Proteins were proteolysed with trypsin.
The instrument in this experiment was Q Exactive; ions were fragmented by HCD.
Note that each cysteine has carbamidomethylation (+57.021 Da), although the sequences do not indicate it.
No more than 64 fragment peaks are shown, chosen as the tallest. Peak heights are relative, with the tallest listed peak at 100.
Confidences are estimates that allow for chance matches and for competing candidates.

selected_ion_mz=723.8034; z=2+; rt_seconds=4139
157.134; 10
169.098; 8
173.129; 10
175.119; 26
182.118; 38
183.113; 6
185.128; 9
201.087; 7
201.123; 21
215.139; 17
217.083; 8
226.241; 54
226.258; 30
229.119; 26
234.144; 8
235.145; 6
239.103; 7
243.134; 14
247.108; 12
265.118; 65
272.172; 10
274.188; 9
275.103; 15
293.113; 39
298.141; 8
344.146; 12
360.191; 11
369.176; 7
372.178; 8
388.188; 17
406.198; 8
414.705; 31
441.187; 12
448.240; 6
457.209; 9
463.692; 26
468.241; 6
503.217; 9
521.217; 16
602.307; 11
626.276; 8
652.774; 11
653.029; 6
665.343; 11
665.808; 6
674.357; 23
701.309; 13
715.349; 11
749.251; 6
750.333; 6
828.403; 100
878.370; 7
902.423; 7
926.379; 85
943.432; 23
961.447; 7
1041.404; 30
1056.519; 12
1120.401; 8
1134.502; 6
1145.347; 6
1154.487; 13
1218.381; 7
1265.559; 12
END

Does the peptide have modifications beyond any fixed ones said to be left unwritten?
Yes, modified as follows: phosphorylation on S9.

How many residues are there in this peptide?
11 amino acid residues.

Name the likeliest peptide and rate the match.
EYLDPECVS(ph)VR
Estimated probability: 0.99
Close rivals: none

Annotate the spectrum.
175.12: y1
274.19: y2
441.19: y3
926.38: y7
463.69: y7^2+
1041.40: y8
1154.49: y9
293.11: b2
406.20: b3
521.22: b4
602.31: y5-H3PO4
828.40: y7-H3PO4
414.71: y7-H3PO4^2+
943.43: y8-H3PO4
1056.52: y9-H3PO4
275.10: b2-H2O
388.19: b3-H2O
503.22: b4-H2O
265.12: a2
201.12: LD-CO internal
229.12: LD internal